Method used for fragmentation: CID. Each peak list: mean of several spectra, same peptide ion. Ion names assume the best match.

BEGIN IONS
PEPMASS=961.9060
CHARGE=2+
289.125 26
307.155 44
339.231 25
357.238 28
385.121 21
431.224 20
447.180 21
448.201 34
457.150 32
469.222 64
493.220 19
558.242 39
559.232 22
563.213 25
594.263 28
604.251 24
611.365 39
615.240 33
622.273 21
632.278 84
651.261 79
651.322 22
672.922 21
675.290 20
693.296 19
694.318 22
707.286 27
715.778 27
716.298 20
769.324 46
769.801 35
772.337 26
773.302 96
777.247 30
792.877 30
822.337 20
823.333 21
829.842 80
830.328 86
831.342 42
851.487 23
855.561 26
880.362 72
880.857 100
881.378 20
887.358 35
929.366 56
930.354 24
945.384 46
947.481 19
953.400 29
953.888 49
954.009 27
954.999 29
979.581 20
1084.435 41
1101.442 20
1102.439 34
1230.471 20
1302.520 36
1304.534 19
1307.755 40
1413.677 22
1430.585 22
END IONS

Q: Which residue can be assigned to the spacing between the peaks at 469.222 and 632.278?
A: Gap of 163.056 observed, consistent with residue mass 163.063 for tyrosine (Y).

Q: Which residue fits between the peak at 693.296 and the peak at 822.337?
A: Between the peaks lies a gap of 129.041, matching glutamate (E), for which the residue mass is 129.043.

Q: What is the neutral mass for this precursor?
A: Multiplying (m/z − 1.00728) by 2 gives a neutral mass of 1921.797 Da.

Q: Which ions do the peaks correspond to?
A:
y3 469.22
y4 632.28
y5 769.32
y6 929.37
y8 1101.44
y9 1230.47
y10^2+ 651.26
y11 1430.59
y11^2+ 715.78
y12^2+ 773.30
y13^2+ 829.84
y14^2+ 880.36
b4 493.22
b5 622.27
b6 693.30
b7 822.34
y2-NH3 289.13
y4-NH3 615.24
y8-NH3 1084.44
y11-NH3^2+ 707.29
b5-H2O 604.25
b6-H2O 675.29
a5 594.26
prec-NH3^2+ 953.40
b7 isotope 823.33
y14^2+ isotope 880.86
y6 isotope 930.35
prec-NH3^2+ isotope 953.89

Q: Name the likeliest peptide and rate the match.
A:
1. YTLDEAETAC(+57.02)HYYMR: near certain, 99%

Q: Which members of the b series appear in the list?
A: b4, b5, b6 and b7.